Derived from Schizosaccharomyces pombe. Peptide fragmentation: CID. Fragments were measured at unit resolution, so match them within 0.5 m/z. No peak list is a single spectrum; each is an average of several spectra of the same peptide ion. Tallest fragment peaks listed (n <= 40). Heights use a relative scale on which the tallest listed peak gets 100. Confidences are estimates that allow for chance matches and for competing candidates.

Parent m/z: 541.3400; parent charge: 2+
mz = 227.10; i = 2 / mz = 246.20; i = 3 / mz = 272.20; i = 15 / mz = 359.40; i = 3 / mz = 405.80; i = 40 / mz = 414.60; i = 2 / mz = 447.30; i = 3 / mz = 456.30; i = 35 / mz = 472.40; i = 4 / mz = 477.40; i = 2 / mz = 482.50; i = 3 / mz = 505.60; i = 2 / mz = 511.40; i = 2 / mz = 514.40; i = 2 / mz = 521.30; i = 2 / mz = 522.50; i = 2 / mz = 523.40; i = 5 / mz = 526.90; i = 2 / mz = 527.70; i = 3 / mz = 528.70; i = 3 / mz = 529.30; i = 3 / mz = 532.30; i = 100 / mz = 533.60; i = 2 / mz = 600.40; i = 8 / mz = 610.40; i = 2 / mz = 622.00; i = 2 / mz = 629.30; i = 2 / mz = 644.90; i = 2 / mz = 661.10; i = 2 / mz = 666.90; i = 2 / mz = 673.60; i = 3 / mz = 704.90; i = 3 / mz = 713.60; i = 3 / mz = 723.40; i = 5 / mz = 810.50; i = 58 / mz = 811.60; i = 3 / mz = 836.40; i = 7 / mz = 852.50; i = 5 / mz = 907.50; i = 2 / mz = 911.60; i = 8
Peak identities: {"246.20": "y2", "359.40": "y3", "472.40": "y4", "600.40": "y6", "713.60": "y7", "810.50": "y8", "405.80": "y8^2+", "911.60": "y9", "456.30": "y9^2+", "272.20": "b3", "482.50": "b5", "610.40": "b7", "723.40": "b8", "836.40": "b9", "907.50": "b10", "521.30": "b6-H2O", "511.40": "a6", "532.30": "parent-H2O^2+", "811.60": "y8 iso1"}
Peptide: GITPLGALLAR (0.99)
Chemical formula: C49H88N14O13
Share of listed intensity explained: 85%
Protein match: Homocitrate synthase, mitochondrial (lys4, Q9Y823)
Protein positions: 259-269
Residues whose order the peaks leave open: G1-I2, G6-A7